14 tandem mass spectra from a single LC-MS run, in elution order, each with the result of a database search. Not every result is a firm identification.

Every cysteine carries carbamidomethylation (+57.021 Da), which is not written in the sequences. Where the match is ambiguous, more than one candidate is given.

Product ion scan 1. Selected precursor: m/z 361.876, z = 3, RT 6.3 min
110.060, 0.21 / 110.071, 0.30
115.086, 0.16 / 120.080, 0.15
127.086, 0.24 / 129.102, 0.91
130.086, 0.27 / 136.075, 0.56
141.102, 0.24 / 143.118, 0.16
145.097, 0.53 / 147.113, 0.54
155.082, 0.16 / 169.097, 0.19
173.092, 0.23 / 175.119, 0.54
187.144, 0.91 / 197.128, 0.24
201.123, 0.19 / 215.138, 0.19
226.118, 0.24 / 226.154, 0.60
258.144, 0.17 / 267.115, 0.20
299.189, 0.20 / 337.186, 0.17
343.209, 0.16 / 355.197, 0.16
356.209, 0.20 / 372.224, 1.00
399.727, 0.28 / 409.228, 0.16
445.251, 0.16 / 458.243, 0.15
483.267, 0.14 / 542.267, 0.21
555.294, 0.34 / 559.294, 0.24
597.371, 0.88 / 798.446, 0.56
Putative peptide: ATLSNPKPQK (confident)
Species: Homo sapiens
Neutral mass: 1082.606 Da
Matched peaks: 147.113 y1 | 372.224 y3 | 597.371 y5 | 299.189 y5^2 | 356.209 y6^2 | 798.446 y7 | 399.727 y7^2 | 173.092 b2 | 129.102 y1-H2O | 130.086 y1-NH3 | 258.144 y2-NH3 | 155.082 b2-H2O | 355.197 b4-H2O | 145.097 a2

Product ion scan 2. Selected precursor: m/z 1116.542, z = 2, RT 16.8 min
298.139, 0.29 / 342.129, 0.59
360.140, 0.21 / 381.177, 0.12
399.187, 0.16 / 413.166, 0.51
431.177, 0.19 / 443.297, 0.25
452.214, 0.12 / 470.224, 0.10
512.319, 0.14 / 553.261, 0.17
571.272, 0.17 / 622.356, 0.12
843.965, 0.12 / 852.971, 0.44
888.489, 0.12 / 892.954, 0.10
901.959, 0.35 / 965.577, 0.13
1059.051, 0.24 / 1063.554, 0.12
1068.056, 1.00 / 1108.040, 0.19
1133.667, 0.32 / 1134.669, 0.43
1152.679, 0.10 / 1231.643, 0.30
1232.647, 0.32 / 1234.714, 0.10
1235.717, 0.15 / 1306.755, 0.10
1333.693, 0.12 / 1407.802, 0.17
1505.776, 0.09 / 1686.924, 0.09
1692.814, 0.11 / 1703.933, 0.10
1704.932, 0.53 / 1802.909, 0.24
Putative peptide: no peptide assigned
Neutral mass: 2231.069 Da

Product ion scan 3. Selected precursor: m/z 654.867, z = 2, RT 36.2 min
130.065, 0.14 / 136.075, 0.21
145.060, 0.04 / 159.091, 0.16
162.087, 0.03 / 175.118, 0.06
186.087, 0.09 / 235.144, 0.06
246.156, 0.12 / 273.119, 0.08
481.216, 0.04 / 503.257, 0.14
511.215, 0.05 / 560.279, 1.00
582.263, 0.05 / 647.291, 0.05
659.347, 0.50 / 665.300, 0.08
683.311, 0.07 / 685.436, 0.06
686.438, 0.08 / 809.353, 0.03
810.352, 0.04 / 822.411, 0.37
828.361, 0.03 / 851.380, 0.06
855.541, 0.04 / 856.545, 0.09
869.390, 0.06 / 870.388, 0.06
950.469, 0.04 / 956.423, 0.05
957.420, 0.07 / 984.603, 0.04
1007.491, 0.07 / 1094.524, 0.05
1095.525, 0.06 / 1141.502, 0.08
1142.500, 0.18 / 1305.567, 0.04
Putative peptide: none found
Neutral mass: 1307.719 Da
Some peaks fit a peptide that may have been co-isolated: NAHSATTWSGQYVGGAEAR (3+), giving 175.118 y1 | 186.087 b2 | 246.156 y2 | 481.216 b5 | 503.257 y5 | 560.279 y6 | 582.263 b6 | 659.347 y7 | 683.311 b7 | 822.411 y8 | 869.390 b8 | 950.469 y9 | 956.423 b9 | 1007.491 y10 | 1094.524 y11 | 1141.502 b11

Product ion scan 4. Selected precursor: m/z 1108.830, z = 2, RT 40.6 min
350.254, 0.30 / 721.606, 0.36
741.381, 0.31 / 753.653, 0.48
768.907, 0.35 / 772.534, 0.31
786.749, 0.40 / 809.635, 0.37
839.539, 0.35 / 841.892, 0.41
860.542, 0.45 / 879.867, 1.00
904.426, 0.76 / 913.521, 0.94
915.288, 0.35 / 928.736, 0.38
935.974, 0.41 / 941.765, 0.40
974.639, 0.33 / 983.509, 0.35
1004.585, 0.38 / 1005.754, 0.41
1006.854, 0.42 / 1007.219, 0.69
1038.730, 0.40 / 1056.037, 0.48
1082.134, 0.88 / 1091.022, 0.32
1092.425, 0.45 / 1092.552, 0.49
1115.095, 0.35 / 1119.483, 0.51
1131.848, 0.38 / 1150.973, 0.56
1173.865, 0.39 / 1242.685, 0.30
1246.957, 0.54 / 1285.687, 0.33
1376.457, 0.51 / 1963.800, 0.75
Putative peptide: no peptide assigned
Neutral mass: 2215.645 Da

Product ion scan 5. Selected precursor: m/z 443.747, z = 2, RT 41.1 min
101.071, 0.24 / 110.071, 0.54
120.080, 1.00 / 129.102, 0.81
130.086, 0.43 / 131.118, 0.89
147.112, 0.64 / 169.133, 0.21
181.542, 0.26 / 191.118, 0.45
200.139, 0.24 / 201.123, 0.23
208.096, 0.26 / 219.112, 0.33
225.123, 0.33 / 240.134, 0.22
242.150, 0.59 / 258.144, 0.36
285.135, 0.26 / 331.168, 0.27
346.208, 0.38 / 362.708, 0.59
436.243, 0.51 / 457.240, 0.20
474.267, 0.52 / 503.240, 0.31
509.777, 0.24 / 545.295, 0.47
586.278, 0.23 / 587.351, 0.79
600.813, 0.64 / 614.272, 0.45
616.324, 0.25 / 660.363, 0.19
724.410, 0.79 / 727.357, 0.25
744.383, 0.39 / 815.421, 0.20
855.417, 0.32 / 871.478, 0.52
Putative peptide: no confident match
Neutral mass: 885.479 Da
Some peaks fit a peptide that may have been co-isolated: LQAFFHIQAQK (3+), giving 147.112 y1 | 242.150 b2 | 346.208 y3 | 474.267 y4 | 587.351 y5 | 724.410 y6 | 744.383 b6 | 871.478 y7

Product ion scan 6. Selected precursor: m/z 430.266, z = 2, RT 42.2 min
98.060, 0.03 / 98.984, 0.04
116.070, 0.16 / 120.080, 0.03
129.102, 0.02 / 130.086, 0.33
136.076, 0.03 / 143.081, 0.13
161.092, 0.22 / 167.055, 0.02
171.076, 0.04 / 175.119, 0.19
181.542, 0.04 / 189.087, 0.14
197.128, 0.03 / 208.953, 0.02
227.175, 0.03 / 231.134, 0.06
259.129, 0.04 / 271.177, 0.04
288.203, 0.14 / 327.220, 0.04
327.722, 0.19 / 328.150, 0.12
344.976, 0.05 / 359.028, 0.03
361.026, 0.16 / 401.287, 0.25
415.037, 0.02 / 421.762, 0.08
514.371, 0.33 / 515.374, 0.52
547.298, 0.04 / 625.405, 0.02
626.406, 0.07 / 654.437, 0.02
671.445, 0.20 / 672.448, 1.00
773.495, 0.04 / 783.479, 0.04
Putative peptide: LCALLLR selected as M+1 (tentative)
Neutral mass: 858.517 Da (M+1 peak)
Matched peaks: 175.119 y1 | 288.203 y2 | 401.287 y3 | 514.371 y4 | 271.177 y2-NH3 | 515.374 y4 isotope

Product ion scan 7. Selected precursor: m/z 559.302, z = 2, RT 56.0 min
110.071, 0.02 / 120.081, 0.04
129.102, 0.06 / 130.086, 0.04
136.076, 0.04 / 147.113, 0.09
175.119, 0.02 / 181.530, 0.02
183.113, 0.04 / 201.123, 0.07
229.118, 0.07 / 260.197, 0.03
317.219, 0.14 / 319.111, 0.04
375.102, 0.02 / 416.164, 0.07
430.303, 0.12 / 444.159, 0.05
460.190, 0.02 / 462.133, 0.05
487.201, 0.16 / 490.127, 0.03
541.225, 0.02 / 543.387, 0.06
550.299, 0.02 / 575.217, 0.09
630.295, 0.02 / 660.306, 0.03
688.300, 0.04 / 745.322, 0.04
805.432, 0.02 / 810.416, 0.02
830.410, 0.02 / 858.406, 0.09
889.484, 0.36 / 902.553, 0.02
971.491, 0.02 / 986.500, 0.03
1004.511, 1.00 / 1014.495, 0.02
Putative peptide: no reliable match
Neutral mass: 1116.589 Da

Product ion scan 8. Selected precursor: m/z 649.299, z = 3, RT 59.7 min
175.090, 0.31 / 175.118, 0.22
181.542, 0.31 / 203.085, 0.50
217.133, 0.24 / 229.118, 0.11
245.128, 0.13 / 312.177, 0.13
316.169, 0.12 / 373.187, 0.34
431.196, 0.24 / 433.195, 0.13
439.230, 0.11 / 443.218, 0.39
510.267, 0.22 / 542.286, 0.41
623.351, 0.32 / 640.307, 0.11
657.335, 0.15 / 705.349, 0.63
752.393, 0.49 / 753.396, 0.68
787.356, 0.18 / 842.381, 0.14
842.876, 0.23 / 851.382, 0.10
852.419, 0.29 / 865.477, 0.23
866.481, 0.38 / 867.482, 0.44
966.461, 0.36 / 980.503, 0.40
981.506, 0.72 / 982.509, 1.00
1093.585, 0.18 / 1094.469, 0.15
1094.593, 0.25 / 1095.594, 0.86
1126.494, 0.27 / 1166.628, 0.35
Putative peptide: none found
Neutral mass: 1944.875 Da
Some peaks fit a peptide that may have been co-isolated: MALDIEIATYR (2+), giving 175.118 y1 | 203.085 b2 | 316.169 b3 | 431.196 b4 | 439.230 y3 | 510.267 y4 | 623.351 y5 | 752.393 y6 | 865.477 y7 | 980.503 y8 | 1093.585 y9

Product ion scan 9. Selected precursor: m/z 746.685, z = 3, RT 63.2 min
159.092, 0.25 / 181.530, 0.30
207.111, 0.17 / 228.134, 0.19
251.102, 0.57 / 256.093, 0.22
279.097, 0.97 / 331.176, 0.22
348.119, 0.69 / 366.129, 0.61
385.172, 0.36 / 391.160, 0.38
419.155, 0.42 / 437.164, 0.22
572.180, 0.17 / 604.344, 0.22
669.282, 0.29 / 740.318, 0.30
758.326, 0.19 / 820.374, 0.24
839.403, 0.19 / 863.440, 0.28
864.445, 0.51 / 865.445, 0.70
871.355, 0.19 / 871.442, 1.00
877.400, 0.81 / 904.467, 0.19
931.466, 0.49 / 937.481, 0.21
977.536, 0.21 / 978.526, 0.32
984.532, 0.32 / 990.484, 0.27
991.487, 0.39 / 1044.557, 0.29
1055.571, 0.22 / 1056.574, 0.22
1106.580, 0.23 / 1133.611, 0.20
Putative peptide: none found
Neutral mass: 2237.033 Da

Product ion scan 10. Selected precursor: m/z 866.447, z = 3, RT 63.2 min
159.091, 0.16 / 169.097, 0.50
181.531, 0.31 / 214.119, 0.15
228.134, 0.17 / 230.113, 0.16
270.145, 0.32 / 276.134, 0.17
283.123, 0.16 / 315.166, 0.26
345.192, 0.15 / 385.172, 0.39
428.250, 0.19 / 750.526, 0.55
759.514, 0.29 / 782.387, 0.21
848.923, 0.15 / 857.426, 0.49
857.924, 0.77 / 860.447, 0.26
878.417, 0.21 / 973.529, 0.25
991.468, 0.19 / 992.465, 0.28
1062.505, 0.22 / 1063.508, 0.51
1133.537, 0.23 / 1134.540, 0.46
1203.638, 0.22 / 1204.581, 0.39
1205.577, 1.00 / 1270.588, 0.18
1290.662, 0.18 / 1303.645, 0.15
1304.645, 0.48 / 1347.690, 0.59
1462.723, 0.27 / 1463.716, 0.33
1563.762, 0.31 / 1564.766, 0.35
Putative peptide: not identified
Neutral mass: 2596.319 Da
Some peaks fit a peptide that may have been co-isolated: VNTLVAAANSLDNLCR (2+), giving 214.119 b2 | 315.166 b3 | 428.250 b4 | 991.468 y8 | 1062.505 y9 | 1133.537 y10 | 1204.581 y11 | 1303.645 y12

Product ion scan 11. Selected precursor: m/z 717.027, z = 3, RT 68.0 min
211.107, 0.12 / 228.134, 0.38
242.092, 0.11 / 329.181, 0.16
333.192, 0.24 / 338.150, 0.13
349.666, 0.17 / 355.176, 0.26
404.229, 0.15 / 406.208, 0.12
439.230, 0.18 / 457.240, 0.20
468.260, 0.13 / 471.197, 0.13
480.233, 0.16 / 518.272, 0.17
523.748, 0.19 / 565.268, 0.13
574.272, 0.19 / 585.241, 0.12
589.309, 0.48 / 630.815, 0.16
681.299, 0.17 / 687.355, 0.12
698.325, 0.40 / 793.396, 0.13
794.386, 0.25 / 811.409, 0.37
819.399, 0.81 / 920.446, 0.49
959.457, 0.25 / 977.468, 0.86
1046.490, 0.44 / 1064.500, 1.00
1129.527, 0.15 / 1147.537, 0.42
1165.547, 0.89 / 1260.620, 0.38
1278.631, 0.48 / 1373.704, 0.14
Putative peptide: no confident match
Neutral mass: 2148.059 Da

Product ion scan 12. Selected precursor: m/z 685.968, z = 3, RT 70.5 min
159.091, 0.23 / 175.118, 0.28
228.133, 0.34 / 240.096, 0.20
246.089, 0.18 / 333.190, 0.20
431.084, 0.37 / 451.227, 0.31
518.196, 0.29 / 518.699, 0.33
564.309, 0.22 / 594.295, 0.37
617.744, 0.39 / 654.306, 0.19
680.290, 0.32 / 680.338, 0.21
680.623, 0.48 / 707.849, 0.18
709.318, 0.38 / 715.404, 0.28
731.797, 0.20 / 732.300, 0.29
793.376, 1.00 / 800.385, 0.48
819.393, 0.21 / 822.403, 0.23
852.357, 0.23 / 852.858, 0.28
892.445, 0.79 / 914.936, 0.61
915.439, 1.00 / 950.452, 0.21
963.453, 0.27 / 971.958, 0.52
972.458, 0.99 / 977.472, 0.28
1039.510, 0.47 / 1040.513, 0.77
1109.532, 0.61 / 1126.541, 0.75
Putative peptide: no peptide assigned
Neutral mass: 2054.882 Da

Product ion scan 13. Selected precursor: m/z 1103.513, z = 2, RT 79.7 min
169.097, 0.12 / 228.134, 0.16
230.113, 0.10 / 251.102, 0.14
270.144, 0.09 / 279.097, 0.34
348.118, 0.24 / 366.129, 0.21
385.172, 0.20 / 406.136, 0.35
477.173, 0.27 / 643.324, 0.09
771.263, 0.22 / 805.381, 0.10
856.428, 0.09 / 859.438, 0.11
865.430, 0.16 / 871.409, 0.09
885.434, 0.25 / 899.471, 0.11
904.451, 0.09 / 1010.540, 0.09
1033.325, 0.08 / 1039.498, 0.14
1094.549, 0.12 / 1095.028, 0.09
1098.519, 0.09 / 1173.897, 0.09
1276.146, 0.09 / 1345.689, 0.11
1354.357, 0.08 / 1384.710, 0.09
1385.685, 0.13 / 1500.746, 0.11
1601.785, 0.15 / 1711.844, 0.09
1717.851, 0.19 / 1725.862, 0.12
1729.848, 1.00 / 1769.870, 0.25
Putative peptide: no reliable match
Neutral mass: 2205.011 Da

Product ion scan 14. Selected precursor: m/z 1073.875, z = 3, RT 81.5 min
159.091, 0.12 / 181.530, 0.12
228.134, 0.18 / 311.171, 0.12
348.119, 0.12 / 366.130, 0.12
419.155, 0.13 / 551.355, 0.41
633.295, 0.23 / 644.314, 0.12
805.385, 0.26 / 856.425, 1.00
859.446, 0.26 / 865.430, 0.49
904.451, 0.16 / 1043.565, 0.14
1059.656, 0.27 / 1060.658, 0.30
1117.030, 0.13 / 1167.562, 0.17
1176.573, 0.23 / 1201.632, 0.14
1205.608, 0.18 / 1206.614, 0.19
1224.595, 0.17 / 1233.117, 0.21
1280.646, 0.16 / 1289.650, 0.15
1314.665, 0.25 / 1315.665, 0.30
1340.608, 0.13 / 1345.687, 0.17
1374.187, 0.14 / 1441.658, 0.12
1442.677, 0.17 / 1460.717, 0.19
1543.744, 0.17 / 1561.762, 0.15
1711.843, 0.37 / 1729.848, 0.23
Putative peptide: not identified
Neutral mass: 3218.603 Da

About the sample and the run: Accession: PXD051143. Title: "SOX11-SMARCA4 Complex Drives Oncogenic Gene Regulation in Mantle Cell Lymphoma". Sample origin: Homo sapiens. Sample details: strain: JVM2; material: nuclear protein extract; genotype: BioID2-SOX11 fusion; treatment: doxycycline 0.1 ug/mL and biotin 50 uM; time: 24 h; extract: streptavidin pull-down of biotinylated proteins. Protein digestion was performed with trypsin. The spectra come from Orbitrap Fusion Lumos, and fragmentation was by HCD.